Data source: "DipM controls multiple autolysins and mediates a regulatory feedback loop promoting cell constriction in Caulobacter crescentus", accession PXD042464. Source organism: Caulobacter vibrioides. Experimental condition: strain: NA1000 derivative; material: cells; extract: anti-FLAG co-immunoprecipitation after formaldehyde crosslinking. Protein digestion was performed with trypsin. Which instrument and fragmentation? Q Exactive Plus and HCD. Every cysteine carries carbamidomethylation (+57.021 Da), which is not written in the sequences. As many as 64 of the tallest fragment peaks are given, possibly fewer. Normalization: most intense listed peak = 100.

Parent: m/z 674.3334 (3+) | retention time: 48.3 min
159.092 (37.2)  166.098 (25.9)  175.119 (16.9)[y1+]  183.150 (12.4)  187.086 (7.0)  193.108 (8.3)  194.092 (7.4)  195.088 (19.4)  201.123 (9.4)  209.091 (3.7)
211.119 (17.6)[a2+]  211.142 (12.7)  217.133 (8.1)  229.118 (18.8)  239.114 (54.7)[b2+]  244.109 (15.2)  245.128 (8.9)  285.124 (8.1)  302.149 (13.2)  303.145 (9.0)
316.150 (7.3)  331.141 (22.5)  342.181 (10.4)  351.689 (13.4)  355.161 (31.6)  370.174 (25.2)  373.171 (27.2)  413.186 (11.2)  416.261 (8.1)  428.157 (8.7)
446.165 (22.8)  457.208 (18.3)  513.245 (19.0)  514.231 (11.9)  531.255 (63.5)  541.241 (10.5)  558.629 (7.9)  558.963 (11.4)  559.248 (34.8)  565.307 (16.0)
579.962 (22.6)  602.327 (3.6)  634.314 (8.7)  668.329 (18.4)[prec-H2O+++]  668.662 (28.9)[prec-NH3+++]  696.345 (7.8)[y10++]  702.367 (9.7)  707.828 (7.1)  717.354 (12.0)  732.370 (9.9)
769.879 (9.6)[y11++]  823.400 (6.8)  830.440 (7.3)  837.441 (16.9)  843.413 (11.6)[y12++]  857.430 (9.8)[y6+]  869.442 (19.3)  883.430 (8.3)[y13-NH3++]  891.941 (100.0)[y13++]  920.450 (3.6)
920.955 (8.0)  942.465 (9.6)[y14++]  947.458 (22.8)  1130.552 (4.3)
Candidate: HTPFFTNYRPQFYFR [99%]
Modified residues: none
Molecular formula: C99H129N25O22
Monoisotopic mass: 2019.9744 Da
Matched intensity: 28%
Neutral mass: 2019.978 Da
Order not shown by the fragments: T6-R9, P10-F14